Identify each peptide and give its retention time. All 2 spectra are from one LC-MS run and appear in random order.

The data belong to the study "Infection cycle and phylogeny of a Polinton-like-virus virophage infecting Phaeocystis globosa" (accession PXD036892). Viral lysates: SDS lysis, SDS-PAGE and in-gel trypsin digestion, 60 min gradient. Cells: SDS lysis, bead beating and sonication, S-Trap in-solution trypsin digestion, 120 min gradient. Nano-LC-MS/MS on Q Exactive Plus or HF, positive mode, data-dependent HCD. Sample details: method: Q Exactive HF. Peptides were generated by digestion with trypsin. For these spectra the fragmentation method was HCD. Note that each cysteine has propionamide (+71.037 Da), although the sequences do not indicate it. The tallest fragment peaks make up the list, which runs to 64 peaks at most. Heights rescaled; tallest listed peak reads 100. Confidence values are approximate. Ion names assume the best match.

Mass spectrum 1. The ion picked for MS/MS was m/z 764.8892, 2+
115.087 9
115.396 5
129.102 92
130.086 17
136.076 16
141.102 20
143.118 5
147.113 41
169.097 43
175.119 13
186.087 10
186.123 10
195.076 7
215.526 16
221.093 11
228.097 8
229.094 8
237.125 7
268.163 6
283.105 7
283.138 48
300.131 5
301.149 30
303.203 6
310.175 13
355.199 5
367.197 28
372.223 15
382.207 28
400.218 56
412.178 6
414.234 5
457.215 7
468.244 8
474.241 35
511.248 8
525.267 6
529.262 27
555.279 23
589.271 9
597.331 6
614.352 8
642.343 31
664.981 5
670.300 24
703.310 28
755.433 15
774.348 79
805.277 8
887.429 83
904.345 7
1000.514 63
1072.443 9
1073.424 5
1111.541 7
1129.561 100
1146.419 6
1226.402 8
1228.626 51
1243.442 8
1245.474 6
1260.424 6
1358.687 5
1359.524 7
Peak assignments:
y1 +R: 175.119
y4 +QGN: 474.241
y5 +D: 589.271
y6 +N: 703.310
y7 +A: 774.348
y8 +I: 887.429
y9 +I: 1000.514
y10 +E: 1129.561
y11 +V: 1228.626
b3 +N(+0.98)GK: 301.149
b4 +V: 400.218
b5 +E: 529.262
b6 +I: 642.343
b7 +I: 755.433
y4-NH3: 457.215
y10-H2O: 1111.541
b3-H2O: 283.138
b4-H2O: 382.207
b5-H2O: 511.248
a4: 372.223
a6: 614.352
int AN: 186.087
int GK: 186.123
int QGN: 300.131
int GKVE: 414.234
Suggested sequence: N(+0.98)GKVEIIANDQGNR
Posterior probability: 99%
Other candidates: none found
RT: 34.0 min

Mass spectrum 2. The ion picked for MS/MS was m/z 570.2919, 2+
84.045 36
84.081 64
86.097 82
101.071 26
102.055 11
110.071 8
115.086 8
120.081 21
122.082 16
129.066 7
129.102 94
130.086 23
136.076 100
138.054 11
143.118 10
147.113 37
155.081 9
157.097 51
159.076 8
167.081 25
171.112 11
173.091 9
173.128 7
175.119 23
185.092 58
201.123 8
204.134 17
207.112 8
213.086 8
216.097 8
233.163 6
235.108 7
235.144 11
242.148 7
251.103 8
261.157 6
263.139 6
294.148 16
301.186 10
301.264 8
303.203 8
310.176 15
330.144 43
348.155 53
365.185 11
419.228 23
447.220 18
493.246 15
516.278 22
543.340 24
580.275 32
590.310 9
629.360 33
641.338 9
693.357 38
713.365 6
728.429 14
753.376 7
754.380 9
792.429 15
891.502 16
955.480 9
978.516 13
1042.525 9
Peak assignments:
y1 +K: 147.113
y2 +M(+15.99): 294.148
y3 +A: 365.185
y5 +GA: 493.246
y6 +S: 580.275
y7 +L: 693.357
y8 +V: 792.429
y10 +SY: 1042.525
b2 +PS: 185.092
b3 +Y: 348.155
b4 +V: 447.220
y1-H2O: 129.102
y1-NH3: 130.086
y3-CH4SO: 301.186
y6-CH4SO: 516.278
y7-CH4SO: 629.360
y8-CH4SO: 728.429
b2-H2O: 167.081
b3-H2O: 330.144
a2: 157.097
a4: 419.228
int GA-CO: 101.071
int GA: 129.066
int LS-CO: 173.128
int LS: 201.123
int SGA: 216.097
int YV-CO: 235.144
int SY: 251.103
int YV: 263.139
immonium K-NH3: 84.081
immonium L/I: 86.097
immonium Y: 136.076
Suggested sequence: PSYVLSGAAM(+15.99)K
Posterior probability: 99%
Other candidates: none found
RT: 36.0 min